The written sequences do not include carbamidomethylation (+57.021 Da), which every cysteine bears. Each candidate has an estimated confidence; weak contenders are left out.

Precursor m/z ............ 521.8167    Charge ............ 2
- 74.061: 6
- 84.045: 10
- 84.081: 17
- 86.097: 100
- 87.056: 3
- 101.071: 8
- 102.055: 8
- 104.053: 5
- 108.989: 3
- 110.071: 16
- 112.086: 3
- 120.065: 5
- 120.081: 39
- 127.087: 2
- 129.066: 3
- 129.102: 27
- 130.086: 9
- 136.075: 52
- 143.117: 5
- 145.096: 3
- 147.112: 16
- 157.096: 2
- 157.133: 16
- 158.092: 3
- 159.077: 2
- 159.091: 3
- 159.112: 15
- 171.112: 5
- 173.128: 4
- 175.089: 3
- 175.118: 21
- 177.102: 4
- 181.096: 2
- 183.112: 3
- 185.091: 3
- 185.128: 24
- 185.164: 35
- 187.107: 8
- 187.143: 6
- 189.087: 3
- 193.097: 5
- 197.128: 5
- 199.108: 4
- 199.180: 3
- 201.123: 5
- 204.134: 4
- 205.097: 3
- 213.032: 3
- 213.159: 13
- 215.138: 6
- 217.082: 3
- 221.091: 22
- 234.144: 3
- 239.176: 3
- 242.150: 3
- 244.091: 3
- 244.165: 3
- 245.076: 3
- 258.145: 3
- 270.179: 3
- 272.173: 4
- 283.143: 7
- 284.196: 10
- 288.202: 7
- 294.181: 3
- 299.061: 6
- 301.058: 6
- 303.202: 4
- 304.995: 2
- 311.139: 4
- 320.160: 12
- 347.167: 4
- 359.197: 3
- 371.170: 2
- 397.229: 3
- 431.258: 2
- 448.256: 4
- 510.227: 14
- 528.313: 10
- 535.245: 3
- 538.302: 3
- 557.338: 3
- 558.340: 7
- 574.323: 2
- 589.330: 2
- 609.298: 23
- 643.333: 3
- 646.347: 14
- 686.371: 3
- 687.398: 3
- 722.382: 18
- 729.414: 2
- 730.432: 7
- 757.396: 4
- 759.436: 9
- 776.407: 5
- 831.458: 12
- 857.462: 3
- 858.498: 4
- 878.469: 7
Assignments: y_1 = 147.112 | y_2 = 204.134 | y_3 = 303.202 | y_5 = 431.258 | y_7 = 589.330 | y_8 = 646.347 | y_9 = 759.436 | y_10 = 858.498 | b_2 = 185.128 | b_3 = 284.196 | y_1-18 = 129.102 | y_1-17 = 130.086 | y_2-17 = 187.107 | y_6-17^2 = 258.145 | a_2 = 157.133 | int. VIG = 270.179 | immonium T = 74.061 | immonium K-17 = 84.081 | immonium L/I = 86.097
Plausible peptides:
- ALVIGGTGAVGK (very strong, 99%)
Molecular formula: C46H83N13O14 | Monoisotopic mass: 1041.6182 Da | Bond coverage: 8 of 11 | Stretches of unproven order: A1-L2, G6-T7, G8-A9

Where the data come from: Protein digestion was performed with trypsin. Note that the data were acquired on Q Exactive HF-X with HCD fragmentation.